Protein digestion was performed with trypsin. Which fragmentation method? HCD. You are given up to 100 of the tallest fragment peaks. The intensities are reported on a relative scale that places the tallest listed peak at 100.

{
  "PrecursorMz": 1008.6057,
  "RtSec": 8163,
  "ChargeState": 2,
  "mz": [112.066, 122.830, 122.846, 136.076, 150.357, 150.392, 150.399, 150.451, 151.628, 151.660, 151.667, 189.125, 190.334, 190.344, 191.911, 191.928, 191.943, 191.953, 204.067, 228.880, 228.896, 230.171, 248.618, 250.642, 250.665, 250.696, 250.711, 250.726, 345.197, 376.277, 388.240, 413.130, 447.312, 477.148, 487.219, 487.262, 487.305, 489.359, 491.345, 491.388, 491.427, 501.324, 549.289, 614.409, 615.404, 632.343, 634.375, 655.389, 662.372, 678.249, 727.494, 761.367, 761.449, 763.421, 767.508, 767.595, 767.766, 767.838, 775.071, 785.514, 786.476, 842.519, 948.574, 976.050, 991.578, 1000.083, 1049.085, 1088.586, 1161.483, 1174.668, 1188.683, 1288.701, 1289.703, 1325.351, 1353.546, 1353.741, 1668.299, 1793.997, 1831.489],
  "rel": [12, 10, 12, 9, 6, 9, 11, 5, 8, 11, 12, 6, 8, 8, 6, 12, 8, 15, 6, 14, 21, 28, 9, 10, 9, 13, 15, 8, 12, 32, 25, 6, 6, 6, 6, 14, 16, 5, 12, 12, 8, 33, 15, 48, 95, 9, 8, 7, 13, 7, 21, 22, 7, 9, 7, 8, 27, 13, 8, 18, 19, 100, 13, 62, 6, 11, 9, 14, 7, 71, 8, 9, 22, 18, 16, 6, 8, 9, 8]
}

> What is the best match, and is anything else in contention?
[+229.1629]-SAILLDPEYGLPAAK[+229.1629], 90%

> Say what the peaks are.
136.076 [imm. Y] | 230.171 [cleaved tag] | 376.277 [y1] | 388.240 [b2] | 447.312 [y2] | 501.324 [b3] | 614.409 [b4] | 615.404 [y4] | 727.494 [b5] | 785.514 [y6] | 842.519 [b6] | 948.574 [y7] | 1000.083 [prec-NH3^2] | 1174.668 [y9] | 1288.701 [b10] | 1289.703 [y10]

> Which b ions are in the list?
b2, b3, b4, b5, b6 and b10.

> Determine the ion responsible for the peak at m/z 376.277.
The peak at m/z 376.277 belongs to y1, i.e. the last residue (K), charge 1+.

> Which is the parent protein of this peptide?
Tagatose 1,6-diphosphate aldolase (lacD, A0A0E3CNA6), residues 67 to 81.